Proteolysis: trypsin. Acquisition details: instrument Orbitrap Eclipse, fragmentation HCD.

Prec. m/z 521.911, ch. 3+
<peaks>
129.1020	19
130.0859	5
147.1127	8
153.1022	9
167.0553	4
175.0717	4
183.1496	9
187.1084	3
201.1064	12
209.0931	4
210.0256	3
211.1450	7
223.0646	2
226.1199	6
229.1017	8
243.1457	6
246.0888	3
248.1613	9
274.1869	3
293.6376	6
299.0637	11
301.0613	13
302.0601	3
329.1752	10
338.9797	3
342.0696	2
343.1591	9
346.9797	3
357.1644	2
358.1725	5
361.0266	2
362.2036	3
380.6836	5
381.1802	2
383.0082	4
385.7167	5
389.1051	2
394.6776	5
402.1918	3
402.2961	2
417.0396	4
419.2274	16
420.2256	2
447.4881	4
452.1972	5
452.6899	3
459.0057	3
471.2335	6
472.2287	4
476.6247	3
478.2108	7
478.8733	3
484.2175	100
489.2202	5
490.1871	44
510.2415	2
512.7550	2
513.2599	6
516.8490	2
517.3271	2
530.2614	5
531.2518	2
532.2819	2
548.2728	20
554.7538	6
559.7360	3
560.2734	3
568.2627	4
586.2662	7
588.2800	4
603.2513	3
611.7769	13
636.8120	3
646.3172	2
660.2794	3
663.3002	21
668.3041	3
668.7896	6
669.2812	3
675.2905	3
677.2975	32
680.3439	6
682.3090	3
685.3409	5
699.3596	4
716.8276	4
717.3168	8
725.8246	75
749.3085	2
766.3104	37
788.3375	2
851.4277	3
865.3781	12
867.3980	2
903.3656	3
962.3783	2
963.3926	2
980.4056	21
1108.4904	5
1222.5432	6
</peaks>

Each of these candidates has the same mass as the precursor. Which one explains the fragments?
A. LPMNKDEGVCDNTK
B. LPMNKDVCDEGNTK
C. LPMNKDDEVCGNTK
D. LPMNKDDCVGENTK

Option: B; peptide: LPMNKDVCDEGNTK. A count of matched b and y ions gives 13 for A, 17 for B, 14 for C and 14 for D.

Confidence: 99%
Annotated peaks:
y13+++ 484.2175
y13++ 725.8246
y7 766.3104
y12++ 677.2975
y9 980.4056
y6 663.3002
y5 548.2728
y1-H2O 129.1020
y4 419.2274
y11++ 611.7769
y8 865.3781
internal-PM-CO 201.1064
a2 183.1496
y2 248.1613
y13-NH3++ 717.3168
y1 147.1127
internal-PM 229.1017
internal-PMNKD 586.2662
b2 211.1450
y12-NH3++ 668.7896
y10++ 554.7538
internal-NK 243.1457
y11 1222.5432
y5-H2O 530.2614
y10 1108.4904
internal-PMNKDV 685.3409
internal-NKD 358.1725
y1-NH3 130.0859
y13-H2O++ 716.8276
b6 699.3596
y3 362.2036
y5-NH3 531.2518